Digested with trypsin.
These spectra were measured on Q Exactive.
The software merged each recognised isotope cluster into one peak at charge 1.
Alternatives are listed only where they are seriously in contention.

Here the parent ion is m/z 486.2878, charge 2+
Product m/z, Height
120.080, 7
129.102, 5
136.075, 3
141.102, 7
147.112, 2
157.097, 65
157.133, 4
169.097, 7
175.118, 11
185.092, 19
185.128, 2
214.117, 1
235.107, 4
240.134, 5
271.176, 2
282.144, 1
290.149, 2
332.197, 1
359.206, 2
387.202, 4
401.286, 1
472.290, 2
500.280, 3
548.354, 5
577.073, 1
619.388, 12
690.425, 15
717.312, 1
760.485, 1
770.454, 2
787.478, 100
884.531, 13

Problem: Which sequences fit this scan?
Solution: SPPAAFLIR [very strong, 99%]

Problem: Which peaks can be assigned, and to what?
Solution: 787.478 y7 | 157.097 a2 | 185.092 b2 | 690.425 y6 | 884.531 y8 | 619.388 y5 | 175.118 y1 | 169.097 internal-PA | 141.102 internal-PA-28 | 120.080 immonium F | 240.134 internal-PAA | 548.354 y4 | 387.202 internal-PAAF | 770.454 y7-17 | 271.176 y2-17 | 290.149 internal-AAF | 332.197 internal-AFL | 282.144 b3 | 401.286 y3